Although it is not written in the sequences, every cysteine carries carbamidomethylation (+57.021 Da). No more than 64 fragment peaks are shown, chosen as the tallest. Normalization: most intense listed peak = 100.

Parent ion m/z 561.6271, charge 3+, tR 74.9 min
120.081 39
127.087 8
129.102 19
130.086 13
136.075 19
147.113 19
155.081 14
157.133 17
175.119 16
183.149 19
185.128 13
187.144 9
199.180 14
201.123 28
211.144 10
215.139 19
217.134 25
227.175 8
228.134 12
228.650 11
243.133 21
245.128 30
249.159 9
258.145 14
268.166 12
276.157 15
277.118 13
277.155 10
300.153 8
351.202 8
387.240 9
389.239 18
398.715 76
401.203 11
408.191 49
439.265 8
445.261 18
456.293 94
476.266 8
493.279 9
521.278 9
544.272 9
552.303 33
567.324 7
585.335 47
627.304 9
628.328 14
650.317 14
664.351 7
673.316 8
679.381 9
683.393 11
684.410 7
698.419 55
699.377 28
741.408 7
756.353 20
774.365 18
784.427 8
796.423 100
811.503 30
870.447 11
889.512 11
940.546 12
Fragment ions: 147.113 is y1 +K | 276.157 is y2 +E | 389.239 is y3 +I | 552.303 is y4 +Y | 699.377 is y5 +F | 796.423 is y6 +P | 398.715 is y6++ | 155.081 is b2 +GP | 268.166 is b3 +L | 544.272 is b5 +FE | 673.316 is b6 +E | 774.365 is b7 +T | 129.102 is y1-H2O | 130.086 is y1-NH3 | 258.145 is y2-H2O | 756.353 is b7-H2O | 127.087 is a2 | 408.191 is int. PFY | 521.278 is int. LPFY | 650.317 is int. PFYIE | 120.081 is imm(F) | 136.075 is imm(Y)
Best candidate: GPLFEETLPFYIEK (firm, 99%)
Mods: none | Calculated mass: 1681.8603 Da | Intensity explained: 44% | Backbone bonds with an ion: 11 of 13 | Protein's organism: Psylliodes chrysocephalus | Residues the ladder does not order: G1-P2, F4-E5
Looks chimeric with: LADTINLEIIEPLAR (3+, m/z 560.99): 175.119 is y1 | 185.128 is b2 | 300.153 is b3 | 401.203 is b4 | 456.293 is y4 | 585.335 is y5 | 628.328 is b6 | 698.419 is y6 | 741.408 is b7 | 811.503 is y7 | 940.546 is y8

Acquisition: Material from Psylliodes chrysocephalus was analysed. Sample conditions: material: whole body, adult females (pool of 4). Enzyme used for proteolysis: trypsin. The spectra come from Q Exactive, and fragmentation was by HCD.